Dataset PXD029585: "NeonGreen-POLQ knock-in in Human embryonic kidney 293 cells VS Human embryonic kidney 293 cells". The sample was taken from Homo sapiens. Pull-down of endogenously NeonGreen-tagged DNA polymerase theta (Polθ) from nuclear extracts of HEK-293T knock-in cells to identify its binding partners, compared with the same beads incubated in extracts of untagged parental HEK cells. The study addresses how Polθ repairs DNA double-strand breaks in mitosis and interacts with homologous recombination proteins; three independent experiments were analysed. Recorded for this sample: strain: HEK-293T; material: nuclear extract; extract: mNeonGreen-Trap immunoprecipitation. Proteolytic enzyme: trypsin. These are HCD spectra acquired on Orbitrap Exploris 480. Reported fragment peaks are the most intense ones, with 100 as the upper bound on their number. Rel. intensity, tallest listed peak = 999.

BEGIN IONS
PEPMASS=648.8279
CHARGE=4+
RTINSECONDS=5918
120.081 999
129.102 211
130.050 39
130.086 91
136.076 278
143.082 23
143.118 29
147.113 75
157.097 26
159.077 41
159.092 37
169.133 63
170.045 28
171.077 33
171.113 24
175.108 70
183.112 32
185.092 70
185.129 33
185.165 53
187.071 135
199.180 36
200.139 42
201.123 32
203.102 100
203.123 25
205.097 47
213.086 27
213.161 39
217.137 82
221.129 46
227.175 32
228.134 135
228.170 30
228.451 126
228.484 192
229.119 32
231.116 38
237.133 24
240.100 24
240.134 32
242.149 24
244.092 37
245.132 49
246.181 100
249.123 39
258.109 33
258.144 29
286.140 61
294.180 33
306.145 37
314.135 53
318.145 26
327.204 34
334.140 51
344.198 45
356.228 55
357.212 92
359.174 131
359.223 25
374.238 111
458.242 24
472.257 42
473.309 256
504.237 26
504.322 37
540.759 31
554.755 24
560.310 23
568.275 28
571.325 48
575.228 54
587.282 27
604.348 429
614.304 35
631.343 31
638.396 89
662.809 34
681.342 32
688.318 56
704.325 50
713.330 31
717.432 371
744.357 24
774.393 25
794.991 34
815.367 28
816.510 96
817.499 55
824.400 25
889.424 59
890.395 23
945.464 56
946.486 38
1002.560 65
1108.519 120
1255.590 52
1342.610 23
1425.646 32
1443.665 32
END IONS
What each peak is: 120.081 [immonium F]; 604.348 [y(5)]; 717.432 [y(6)]; 136.076 [immonium Y]; 473.309 [y(4)]; 129.102 [y(1)-H2O]; 228.134 [internal VQ]; 187.071 [internal GE]; 359.174 [internal MVQ]; 1108.519 [b(9)]; 374.238 [y(3)]; 203.102 [b(2)]; 246.181 [y(2)]; 816.510 [y(7)]; 357.212 [y(3)-NH3]; 130.086 [y(1)-NH3]; 217.137 [internal LM-CO]; 147.113 [y(1)]; 175.108 [a(2)]; 185.092 [b(2)-H2O]; 1002.560 [y(9)]; 286.140 [internal GEV]; 945.464 [b(8)]; 688.318 [b(6)]; 356.228 [y(3)-H2O]; 575.228 [b(5)]; 185.165 [internal VL-CO]; 314.135 [b(3)-H2O]; 1255.590 [b(10)]; 334.140 [internal FGE]; 245.132 [internal LM]; 205.097 [internal FG]; 221.129 [internal TF-CO]; 344.198 [internal VLM]; 472.257 [internal LMVQ]; 200.139 [internal VQ-CO]; 159.077 [internal GE-CO]; 213.161 [internal VL]; 249.123 [internal TF]; 231.116 [internal MV]; 306.145 [internal TFG]; 244.092 [internal QD]; 662.809 [b(11)-H2O²⁺]; 327.204 [internal VQV]; 258.109 [internal EQ]; 240.134 [internal KE-H2O]; 1425.646 [b(12)-H2O]; 229.119 [internal DL]; 1443.665 [b(12)]; 201.123 [internal DL-CO]; 713.330 [b(12)-H2O²⁺]; 228.170 [y(2)-H2O]; 258.144 [internal KE]; 568.275 [internal KEYF]; 815.367 [b(14)-H2O²⁺]; 359.223 [y(6)²⁺]; 203.123 [internal MV-CO]; 554.755 [b(9)²⁺]; 458.242 [internal MVQV]; 1342.610 [b(11)]
Potential peptides:
1. TTEQDLKEYFSTFGEVLMVQVK, 0.99
Elemental formula: C117H182N26O38S
Calculated monoisotopic mass: 2591.2829 Da
Intensity explained: 77%
Cleavages seen: 16 of 21
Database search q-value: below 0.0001
Taxon: Homo sapiens
Neutral mass: 2591.282 Da